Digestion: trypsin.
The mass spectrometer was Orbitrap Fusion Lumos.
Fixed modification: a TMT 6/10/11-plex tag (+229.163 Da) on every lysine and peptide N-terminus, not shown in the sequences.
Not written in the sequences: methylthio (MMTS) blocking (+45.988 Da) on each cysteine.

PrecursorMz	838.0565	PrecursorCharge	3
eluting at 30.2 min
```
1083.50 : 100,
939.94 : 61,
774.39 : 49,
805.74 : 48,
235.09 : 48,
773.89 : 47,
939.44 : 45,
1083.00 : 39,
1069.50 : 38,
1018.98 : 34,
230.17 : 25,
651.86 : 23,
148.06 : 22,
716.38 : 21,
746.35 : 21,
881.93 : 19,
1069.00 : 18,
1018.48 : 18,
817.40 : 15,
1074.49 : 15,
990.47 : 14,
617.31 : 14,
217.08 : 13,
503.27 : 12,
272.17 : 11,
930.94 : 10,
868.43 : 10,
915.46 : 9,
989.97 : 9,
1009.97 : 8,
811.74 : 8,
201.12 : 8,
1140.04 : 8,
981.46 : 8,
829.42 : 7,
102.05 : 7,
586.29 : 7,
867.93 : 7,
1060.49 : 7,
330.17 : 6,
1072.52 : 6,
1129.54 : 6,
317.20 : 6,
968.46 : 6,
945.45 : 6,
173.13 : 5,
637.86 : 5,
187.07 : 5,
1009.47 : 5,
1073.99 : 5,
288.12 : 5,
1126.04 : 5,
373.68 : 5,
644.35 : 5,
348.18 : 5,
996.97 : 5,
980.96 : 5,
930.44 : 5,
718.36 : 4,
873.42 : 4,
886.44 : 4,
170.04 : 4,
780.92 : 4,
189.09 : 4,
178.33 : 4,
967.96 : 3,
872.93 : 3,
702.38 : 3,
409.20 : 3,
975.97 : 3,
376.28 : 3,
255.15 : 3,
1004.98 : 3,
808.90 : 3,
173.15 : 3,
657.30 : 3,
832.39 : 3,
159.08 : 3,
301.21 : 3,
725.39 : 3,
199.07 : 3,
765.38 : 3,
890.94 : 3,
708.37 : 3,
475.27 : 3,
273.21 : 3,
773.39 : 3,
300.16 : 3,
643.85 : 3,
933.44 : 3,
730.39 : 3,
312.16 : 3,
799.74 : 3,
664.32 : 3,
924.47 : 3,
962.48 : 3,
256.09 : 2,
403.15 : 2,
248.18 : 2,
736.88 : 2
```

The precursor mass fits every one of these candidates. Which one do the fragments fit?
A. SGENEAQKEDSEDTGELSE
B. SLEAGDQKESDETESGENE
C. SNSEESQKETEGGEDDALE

A, sequence SGENEAQKEDSEDTGELSE. Ion types: b and y; matched: 16 for A, 3 for B and 4 for C.

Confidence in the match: 99%
Explained peaks:
  102.05 imm E
  148.06 y(1)
  159.08 int. TG
  173.13 int. LS-28
  187.07 int. GE
  201.12 int. LS
  217.08 y(2)-18
  230.17 whole tag
  235.09 y(2)
  288.12 int. TGE
  300.16 int. GEL
  317.20 b(1)
  330.17 y(3)-18
  348.18 y(3)
  403.15 int. EDTG
  475.27 a(3)
  503.27 b(3)
  617.31 b(4)
  651.86 b(8)(2+)
  716.38 b(9)(2+)
  718.36 a(5)
  730.39 int. QKED
  746.35 b(5)
  765.38 b(10)-17(2+)
  773.89 b(10)(2+)
  774.39 b(10)(2+) isotope
  808.90 b(11)-17(2+)
  872.93 b(12)-18(2+)
  873.42 b(12)-17(2+)
  881.93 b(12)(2+)
  930.44 b(13)-18(2+)
  930.94 b(13)-17(2+)
  939.44 b(13)(2+)
  939.94 b(13)(2+) isotope
  945.45 b(7)
  980.96 b(14)-18(2+)
  981.46 b(14)-17(2+)
  989.97 b(14)(2+)
  990.47 b(14)(2+) isotope
  1009.47 b(15)-18(2+)
  1009.97 b(15)-17(2+)
  1018.48 b(15)(2+)
  1018.98 b(15)(2+) isotope
  1073.99 b(16)-18(2+)
  1074.49 b(16)-17(2+)
  1083.00 b(16)(2+)